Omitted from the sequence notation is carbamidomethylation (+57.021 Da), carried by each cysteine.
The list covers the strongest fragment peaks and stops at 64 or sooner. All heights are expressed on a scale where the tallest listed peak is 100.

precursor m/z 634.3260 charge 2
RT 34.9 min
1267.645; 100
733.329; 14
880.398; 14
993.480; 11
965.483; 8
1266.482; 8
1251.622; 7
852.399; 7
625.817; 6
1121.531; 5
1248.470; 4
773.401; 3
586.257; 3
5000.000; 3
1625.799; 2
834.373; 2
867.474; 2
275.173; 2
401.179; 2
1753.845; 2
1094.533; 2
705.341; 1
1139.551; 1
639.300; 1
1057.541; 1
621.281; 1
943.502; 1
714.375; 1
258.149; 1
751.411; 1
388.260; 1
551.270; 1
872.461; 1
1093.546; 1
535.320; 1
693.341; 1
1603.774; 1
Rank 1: REDGGAFFLQK
Posterior probability: 0.99
Modifications: none
Elemental formula: C57H86N16O17
Calculated monoisotopic mass: 1266.6357 Da
Share of listed intensity explained: 79%
Precursor neutral mass: 1266.637 Da
Order taken from the database: R1-D3, G4-A6
Identified fragments:
1267.645; 100 prec
733.329; 14 b7
880.398; 14 b8
993.480; 11 b9
965.483; 8 y9-NH3
1266.482; 8 none
1251.622; 7 none
852.399; 7 a8
625.817; 6 prec-NH3^2+
1121.531; 5 b10
1248.470; 4 none
773.401; 3 none
586.257; 3 b6
5000.000; 3 none
1625.799; 2 none
834.373; 2 none
867.474; 2 y8
275.173; 2 y2
401.179; 2 b3
1753.845; 2 none
1094.533; 2 none
705.341; 1 none
1139.551; 1 none
639.300; 1 none
1057.541; 1 none
621.281; 1 none
943.502; 1 none
714.375; 1 none
258.149; 1 y2-NH3
751.411; 1 none
388.260; 1 y3
551.270; 1 none
872.461; 1 none
1093.546; 1 y10-H2O
535.320; 1 y4
693.341; 1 none
1603.774; 1 none

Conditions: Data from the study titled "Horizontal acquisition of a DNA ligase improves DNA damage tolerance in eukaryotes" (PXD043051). The sample is from Adineta vaga. Recorded for this sample: material: whole animal soluble protein extract. The sample was digested using trypsin. Mass spectrometer: timsTOF Pro.